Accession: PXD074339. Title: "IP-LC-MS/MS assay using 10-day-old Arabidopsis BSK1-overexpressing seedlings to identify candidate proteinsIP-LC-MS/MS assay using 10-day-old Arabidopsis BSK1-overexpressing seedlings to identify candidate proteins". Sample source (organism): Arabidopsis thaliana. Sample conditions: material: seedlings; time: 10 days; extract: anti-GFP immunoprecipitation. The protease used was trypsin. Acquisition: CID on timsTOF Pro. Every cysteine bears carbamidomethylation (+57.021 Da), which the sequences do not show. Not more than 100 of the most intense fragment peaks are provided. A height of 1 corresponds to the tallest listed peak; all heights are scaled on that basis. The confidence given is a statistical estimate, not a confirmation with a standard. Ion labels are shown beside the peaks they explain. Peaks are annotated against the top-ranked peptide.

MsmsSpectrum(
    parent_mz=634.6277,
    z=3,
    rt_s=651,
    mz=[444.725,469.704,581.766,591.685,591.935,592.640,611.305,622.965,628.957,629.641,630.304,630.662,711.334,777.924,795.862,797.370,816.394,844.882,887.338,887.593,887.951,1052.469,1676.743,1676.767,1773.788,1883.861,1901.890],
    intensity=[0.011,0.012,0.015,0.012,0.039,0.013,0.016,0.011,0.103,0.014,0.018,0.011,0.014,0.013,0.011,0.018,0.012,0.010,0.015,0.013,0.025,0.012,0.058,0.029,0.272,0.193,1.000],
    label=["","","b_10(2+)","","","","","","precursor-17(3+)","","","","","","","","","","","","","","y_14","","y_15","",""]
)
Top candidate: KPSYGRSEEQEEGSYR
Reliability: low, 60%